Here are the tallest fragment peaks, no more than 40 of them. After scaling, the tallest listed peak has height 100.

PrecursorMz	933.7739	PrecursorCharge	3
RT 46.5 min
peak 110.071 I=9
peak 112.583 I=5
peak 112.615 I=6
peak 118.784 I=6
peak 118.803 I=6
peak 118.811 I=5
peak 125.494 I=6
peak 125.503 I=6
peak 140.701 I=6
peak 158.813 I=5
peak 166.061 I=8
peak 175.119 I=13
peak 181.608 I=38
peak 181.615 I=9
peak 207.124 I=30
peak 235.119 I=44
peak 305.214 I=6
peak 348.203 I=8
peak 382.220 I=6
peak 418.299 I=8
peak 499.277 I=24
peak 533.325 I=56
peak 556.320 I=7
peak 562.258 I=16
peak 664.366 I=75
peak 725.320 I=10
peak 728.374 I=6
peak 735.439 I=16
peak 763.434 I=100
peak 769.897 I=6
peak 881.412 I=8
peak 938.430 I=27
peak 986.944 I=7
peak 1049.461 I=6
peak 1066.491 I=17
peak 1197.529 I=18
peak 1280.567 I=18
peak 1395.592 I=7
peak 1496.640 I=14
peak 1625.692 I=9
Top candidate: [TMTpro]-LDMVPHLETDM[Oxidation]MQGGVYGSGGER 0.95
Modified residues: a TMTpro tag on the N-terminus and oxidation on M11
Calculated mass: 2798.2998 Da
Explained intensity: 80%
Protein match: A-kinase anchor protein 8-like (AKAP8L, Q9ULX6)
Location: 99-121
Species: Homo sapiens
Measured neutral mass: 2798.300 Da
Residues whose order the peaks leave open: P5-H6, L7-D10, G15-V16, G18-E22
Interpreted peaks: imm(H) = 110.071 | y(1)+ = 175.119 | int(PH-CO) = 207.124 | int(PH) = 235.119 | tag ion = 305.214 | int(PHL) = 348.203 | b(1)+ = 418.299 | b(6)++ = 499.277 | b(2)+ = 533.325 | y(6)+ = 562.258 | b(3)+ = 664.366 | y(7)+ = 725.320 | b(10)++ = 728.374 | a(4)+ = 735.439 | b(4)+ = 763.434 | y(9)+ = 881.412 | y(10)+ = 938.430 | y(11)-NH3+ = 1049.461 | y(11)+ = 1066.491 | y(12)+ = 1197.529 | y(13)-CH4SO+ = 1280.567 | y(14)-CH4SO+ = 1395.592 | y(15)-CH4SO+ = 1496.640 | y(16)-CH4SO+ = 1625.692

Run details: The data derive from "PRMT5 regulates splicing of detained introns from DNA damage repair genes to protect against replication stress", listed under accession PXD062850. Material from Homo sapiens was analysed. Conditions of this sample: material: Merkel cell carcinoma cells. Protease: trypsin. Instrument = Orbitrap Eclipse; fragmentation = HCD.